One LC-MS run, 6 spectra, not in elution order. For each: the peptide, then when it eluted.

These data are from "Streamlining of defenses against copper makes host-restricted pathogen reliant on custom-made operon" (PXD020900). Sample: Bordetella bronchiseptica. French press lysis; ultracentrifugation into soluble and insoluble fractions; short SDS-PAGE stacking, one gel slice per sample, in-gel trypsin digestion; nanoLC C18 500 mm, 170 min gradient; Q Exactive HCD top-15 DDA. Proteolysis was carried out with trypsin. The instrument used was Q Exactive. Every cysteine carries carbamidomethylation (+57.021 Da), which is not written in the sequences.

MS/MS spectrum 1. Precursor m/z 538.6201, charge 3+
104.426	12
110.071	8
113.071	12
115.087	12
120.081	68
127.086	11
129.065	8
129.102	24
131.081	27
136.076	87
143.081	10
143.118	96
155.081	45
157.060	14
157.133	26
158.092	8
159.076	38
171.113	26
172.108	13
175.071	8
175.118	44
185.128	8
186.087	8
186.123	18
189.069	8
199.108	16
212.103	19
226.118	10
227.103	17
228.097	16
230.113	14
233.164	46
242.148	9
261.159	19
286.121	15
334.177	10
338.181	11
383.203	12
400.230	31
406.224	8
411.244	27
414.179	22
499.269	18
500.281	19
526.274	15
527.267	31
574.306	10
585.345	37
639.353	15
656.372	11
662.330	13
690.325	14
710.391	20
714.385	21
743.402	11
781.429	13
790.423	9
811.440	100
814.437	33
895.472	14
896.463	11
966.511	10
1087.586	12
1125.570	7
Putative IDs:
1. PGMAGIYLPEGKPQR | 99%
What each peak is:
175.118  y(1)+
400.230  y(3)+
585.345  y(5)+
714.385  y(6)+
811.440  y(7)+
406.224  y(7)++
1087.586  y(9)+
155.081  b(2)+
286.121  b(3)+
414.179  b(5)+
527.267  b(6)+
690.325  b(7)+
158.092  y(1)-NH3+
383.203  y(3)-NH3+
127.086  a(2)+
499.269  a(6)+
662.330  a(7)+
242.148  internal AGI
334.177  internal GIY
136.076  immonium Y
RT: 122.3 min

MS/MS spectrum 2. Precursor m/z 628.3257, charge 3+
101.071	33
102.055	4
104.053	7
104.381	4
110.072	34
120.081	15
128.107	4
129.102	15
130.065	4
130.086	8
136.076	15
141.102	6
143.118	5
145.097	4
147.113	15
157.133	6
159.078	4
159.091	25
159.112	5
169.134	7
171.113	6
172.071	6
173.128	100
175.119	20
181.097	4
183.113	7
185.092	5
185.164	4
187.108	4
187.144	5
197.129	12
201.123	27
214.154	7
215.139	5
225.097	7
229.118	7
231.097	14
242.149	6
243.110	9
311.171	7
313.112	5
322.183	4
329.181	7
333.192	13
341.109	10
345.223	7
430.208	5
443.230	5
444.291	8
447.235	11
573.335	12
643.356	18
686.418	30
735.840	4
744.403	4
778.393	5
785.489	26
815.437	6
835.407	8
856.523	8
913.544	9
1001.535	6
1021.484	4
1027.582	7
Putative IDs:
1. SLQLTDSHSVATPVNWK | 99%
What each peak is:
147.113  y(1)+
333.192  y(2)+
447.235  y(3)+
643.356  y(5)+
322.183  y(5)++
744.403  y(6)+
815.437  y(7)+
1001.535  y(9)+
201.123  b(2)+
329.181  b(3)+
129.102  y(1)-H2O+
130.086  y(1)-NH3+
430.208  y(3)-NH3+
183.113  b(2)-H2O+
311.171  b(3)-H2O+
173.128  a(2)+
143.118  internal VA-CO
159.112  internal SV-CO
169.134  internal PV-CO
171.113  internal VA
187.108  internal SV
187.144  internal LT-CO
197.129  internal PV
214.154  internal LQ-CO
215.139  internal LT
225.097  internal SH
242.149  internal LQ
101.071  immonium Q
110.072  immonium H
159.091  immonium W
RT: 144.3 min

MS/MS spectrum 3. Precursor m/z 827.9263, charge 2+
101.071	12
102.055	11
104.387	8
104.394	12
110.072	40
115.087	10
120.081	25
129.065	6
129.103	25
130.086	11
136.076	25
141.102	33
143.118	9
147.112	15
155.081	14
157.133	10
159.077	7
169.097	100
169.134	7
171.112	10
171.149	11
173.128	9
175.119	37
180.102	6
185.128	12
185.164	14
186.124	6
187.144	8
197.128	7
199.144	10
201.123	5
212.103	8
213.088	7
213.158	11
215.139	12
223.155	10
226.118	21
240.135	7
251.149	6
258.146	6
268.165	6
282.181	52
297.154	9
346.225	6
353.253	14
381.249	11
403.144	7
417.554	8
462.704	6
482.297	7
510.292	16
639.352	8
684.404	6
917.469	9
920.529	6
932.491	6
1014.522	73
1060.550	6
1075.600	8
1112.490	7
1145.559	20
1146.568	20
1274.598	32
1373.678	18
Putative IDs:
1. PALVEMPAQSEVVER | 99%
What each peak is:
175.119  y(1)+
917.469  y(8)+
1014.522  y(9)+
1145.559  y(10)+
1274.598  y(11)+
1373.678  y(12)+
169.097  b(2)+
282.181  b(3)+
381.249  b(4)+
510.292  b(5)+
141.102  a(2)+
353.253  a(4)+
482.297  a(5)+
157.133  internal AL-CO
171.149  internal VV-CO
185.128  internal AL
185.164  internal LV-CO
199.144  internal VV
213.158  internal LV
297.154  internal PAQ
101.071  immonium Q
102.055  immonium E
1146.568  y(10)+ 13C
RT: 152.2 min

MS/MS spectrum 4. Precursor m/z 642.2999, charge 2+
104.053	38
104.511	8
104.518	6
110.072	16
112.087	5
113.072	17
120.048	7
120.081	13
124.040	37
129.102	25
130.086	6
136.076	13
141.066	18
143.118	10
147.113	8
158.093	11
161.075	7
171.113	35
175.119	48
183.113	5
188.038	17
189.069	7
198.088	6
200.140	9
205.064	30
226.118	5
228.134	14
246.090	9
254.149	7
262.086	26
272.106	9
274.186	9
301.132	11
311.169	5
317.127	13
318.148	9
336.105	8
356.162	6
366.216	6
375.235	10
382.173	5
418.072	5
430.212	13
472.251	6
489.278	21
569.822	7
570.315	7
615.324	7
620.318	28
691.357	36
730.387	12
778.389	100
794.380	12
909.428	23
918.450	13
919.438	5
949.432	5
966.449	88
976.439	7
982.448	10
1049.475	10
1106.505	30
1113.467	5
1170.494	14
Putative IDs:
1. IGM(ox)GMSAMNTVR | 99%
What each peak is:
175.119  y(1)+
274.186  y(2)+
375.235  y(3)+
489.278  y(4)+
620.318  y(5)+
691.357  y(6)+
778.389  y(7)+
909.428  y(8)+
966.449  y(9)+
1170.494  y(11)+
171.113  b(2)+
318.148  b(3)+
158.093  y(1)-NH3+
472.251  y(4)-NH3+
949.432  y(9)-NH3+
1106.505  y(11)-CH4SO+
254.149  b(3)-CH4SO+
311.169  b(4)-CH4SO+
143.118  a(2)+
161.075  internal GM-CO
189.069  internal GM
205.064  internal GM(ox)
246.090  internal MN
262.086  internal GM(ox)G
317.127  internal AMN
336.105  internal M(ox)GM
104.053  immonium M
112.087  immonium R-NH3
RT: 92.8 min

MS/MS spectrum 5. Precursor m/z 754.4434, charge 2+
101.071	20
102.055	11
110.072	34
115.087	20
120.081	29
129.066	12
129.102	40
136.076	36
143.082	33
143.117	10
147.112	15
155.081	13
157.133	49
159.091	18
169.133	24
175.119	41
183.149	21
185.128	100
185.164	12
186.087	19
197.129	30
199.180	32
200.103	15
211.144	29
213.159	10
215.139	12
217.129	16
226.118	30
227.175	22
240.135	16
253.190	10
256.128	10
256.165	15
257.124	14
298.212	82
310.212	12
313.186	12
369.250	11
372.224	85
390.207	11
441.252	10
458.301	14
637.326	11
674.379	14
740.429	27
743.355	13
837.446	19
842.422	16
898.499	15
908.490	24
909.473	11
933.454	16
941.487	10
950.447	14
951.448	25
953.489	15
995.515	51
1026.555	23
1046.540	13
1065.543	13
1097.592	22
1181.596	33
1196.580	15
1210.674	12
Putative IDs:
1. AILIAGAGTPSALPQK | 99%
What each peak is:
147.112  y(1)+
372.224  y(3)+
740.429  y(7)+
898.499  y(9)+
1026.555  y(11)+
1097.592  y(12)+
1210.674  y(13)+
185.128  b(2)+
298.212  b(3)+
129.102  y(1)-H2O+
157.133  a(2)+
186.087  internal GAG
200.103  internal AGA
256.128  internal GTP
257.124  internal AGAG
313.186  internal IAGA
101.071  immonium Q
RT: 153.4 min

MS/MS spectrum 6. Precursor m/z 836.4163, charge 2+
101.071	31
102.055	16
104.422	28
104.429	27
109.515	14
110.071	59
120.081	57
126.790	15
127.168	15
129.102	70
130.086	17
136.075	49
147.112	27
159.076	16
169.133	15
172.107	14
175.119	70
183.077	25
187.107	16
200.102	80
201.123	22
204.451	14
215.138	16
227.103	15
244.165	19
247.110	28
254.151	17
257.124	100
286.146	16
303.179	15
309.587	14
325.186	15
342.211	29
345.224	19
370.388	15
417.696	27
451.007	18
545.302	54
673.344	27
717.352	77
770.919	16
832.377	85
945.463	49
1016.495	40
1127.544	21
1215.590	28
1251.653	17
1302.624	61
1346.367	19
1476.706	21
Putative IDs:
1. AQGISAQALN(deam)GDLEQR | 99%
What each peak is:
175.119  y(1)+
303.179  y(2)+
545.302  y(4)+
717.352  y(6)+
832.377  y(7)+
945.463  y(8)+
1016.495  y(9)+
1215.590  y(11)+
1302.624  y(12)+
200.102  b(2)+
257.124  b(3)+
1127.544  b(12)+
286.146  y(2)-NH3+
183.077  b(2)-NH3+
172.107  a(2)+
159.076  internal SA
201.123  internal IS
101.071  immonium Q
102.055  immonium E
RT: 126.0 min